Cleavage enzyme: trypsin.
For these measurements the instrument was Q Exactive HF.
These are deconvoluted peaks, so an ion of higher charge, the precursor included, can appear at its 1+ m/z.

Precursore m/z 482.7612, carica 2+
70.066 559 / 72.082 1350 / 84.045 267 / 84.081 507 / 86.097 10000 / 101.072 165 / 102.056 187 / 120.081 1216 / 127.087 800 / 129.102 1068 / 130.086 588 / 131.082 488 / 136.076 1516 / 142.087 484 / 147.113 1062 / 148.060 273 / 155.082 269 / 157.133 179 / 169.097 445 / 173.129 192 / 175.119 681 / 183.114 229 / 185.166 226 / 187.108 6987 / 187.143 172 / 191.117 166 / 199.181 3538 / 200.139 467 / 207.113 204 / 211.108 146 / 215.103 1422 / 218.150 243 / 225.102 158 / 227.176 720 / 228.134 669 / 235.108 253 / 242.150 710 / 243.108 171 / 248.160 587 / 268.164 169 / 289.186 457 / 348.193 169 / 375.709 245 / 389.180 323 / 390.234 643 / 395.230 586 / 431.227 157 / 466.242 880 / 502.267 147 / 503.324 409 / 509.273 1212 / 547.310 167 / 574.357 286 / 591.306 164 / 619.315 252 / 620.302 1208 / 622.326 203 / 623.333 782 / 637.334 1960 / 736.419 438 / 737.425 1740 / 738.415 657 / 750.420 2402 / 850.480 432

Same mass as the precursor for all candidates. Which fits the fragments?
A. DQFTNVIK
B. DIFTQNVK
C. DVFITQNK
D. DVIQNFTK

Best fit: D
Series b and y, matched ions: 2 for A, 1 for B, 4 for C and 8 for D.

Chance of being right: 0.90
Ion assignments:
- 86.097: Imm-L/I
- 187.108: a2
- 750.420: y6
- 637.334: y5
- 215.103: b2
- 72.082: Imm-V
- 120.081: Imm-F
- 509.273: y4
- 620.302: y5-NH3
- 129.102: y1-H2O
- 147.113: y1
- 242.150: internal IQ
- 130.086: y1-NH3
- 248.160: y2
- 395.230: y3
- 84.081: Imm-K-NH3
- 84.045: Imm-Q-NH3
- 619.315: y5-H2O
- 375.709: y6^2
- 243.108: internal QN
- 101.072: Imm-Q